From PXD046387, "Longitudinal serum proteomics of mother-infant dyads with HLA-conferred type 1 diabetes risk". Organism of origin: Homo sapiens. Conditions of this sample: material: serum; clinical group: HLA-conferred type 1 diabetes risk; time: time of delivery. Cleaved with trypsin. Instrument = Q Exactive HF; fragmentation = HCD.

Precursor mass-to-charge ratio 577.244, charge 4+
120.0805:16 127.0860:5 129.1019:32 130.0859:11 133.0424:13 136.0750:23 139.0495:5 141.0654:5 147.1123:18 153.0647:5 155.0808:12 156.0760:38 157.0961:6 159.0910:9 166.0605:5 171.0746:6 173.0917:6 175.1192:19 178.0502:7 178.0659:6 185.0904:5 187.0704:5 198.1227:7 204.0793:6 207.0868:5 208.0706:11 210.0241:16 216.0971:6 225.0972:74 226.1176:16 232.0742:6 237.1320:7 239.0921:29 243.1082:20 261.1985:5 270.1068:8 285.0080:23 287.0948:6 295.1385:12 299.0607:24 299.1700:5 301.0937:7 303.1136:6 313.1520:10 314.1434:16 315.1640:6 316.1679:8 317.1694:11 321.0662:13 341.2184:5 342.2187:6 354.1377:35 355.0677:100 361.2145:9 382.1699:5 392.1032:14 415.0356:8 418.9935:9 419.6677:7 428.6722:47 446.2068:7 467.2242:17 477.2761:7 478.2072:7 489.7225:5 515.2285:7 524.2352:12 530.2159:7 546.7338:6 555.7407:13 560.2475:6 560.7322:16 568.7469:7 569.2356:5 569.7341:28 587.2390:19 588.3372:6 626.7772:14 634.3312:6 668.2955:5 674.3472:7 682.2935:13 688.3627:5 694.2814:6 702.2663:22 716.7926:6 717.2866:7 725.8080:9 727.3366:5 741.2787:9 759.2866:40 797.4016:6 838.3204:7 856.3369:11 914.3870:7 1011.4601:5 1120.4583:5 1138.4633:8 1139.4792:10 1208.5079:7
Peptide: SHEIWTHSC(cam)PQSPGN(deam)GTDASH
ID confidence: 99%
Other possibilities: none
PTMs: carbamidomethylation on C9 and deamidation on N15 | Molecular formula: C95H136N30O36S | Monoisotopic mass: 2304.9454 Da | Intensity explained: 39% | Cleavages seen: 15 of 20 | From protein: Sex hormone-binding globulin (SHBG, P04278) | Protein's organism: Homo sapiens | Order taken from the database: S1-H2, W5-H7, P10-Q11, T17-D18
Annotation:
156.08,y1 +H
243.11,y2 +S
314.14,y3 +A
530.22,y5 +TD
587.24,y6 +G
702.27,y7 +N(deam)
759.29,y8 +G
856.34,y9 +P
428.67,y9^2
225.10,b2 +SH
354.14,b3 +E
467.22,b4 +I
446.21,b7^2 +WTH
489.72,b8^2 +S
1138.46,b9 +C(cam)
569.73,b9^2
682.29,b11^2 +PQ
725.81,b12^2 +S
741.28,y8-H2O
838.32,y9-H2O
419.67,y9-H2O^2
207.09,b2-H2O
1120.46,b9-H2O
560.73,b9-H2O^2
270.11,internal-PGN(deam)
133.04,immonium C(cam)
159.09,immonium W